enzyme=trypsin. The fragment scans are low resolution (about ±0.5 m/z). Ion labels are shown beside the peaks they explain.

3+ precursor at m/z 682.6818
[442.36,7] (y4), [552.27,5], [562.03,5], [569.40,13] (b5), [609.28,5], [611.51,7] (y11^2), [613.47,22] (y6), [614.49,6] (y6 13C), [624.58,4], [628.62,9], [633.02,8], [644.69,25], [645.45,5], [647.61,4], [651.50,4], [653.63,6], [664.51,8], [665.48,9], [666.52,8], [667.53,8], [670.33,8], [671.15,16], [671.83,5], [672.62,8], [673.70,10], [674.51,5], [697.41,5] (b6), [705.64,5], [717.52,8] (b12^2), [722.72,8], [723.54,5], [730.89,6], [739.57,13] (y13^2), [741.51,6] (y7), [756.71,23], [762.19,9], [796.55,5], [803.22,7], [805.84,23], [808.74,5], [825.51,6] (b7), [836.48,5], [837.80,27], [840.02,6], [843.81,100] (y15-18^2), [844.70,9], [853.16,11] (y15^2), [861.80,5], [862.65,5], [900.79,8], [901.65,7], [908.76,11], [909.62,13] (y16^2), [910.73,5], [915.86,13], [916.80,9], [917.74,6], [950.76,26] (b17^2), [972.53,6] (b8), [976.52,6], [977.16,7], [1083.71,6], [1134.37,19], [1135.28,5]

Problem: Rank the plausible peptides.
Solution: DLLNIQQFMDSQGNPVVK - 99%

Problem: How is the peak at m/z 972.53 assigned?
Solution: Assignment for m/z 972.53: b8, i.e. the first 8 residues (DLLNIQQF), charge 1+.

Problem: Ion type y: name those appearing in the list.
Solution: y4, y6, y7, y11, y13, y15 and y16.

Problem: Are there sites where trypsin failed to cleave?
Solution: It has none.